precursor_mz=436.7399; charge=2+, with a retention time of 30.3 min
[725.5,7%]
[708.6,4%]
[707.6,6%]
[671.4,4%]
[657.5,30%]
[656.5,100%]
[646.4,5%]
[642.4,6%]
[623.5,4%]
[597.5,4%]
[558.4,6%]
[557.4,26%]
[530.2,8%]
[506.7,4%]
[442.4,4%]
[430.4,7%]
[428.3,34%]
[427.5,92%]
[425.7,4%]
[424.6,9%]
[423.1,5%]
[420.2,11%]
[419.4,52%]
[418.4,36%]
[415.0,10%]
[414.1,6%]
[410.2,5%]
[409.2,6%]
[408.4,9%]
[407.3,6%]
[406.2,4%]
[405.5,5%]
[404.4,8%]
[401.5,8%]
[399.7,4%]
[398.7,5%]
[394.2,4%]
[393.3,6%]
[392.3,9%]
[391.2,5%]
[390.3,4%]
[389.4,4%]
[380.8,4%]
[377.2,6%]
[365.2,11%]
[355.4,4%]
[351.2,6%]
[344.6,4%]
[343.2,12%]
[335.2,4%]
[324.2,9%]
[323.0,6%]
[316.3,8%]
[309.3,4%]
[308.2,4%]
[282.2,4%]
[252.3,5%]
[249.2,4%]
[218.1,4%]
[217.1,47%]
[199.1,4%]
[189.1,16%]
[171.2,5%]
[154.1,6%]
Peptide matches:
1) SEVDVPVK [0.98]
Modified residues: none
Molecular formula: C38H65N9O14
Precursor error: +0.2 ppm
Share of listed intensity explained: 47%
Cleavages seen: 4 of 7
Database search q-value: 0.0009
Taxon: Clostridioides difficile
Order not fixed by the main ion series: S1-E2, P6-K8
Peaks accounted for:
ion	m/z
a2	189.1
b2-18	199.1
b2	217.1
b3	316.3
y3	343.2
prec-18^2	427.5
y4	442.4
b5	530.2
y5	557.4
y5 13C	558.4
y6	656.5
y6 13C	657.5

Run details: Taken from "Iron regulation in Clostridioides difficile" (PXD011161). This one is from Clostridioides difficile 050-P50-2011. Cells lysed by sonication in urea/thiourea/CHAPS buffer, acetone precipitation, SDS-PAGE with lanes cut into 10 slices, in-gel trypsin digestion; nanoLC (self-packed C18, 80 min acetic acid/acetonitrile gradient) on an Orbitrap Elite. Experimental condition: material: cells (cytoplasmic proteome); genotype: wild type; treatment: high iron; dose: 15 µM iron; time: exponential growth phase; medium: Clostridium difficile minimal medium (CDMM). Proteolysis was carried out with trypsin. Mass spectrometer: LTQ Orbitrap Elite. Fragmentation method: CID. Fragments were measured at unit resolution, so match them within 0.5 m/z.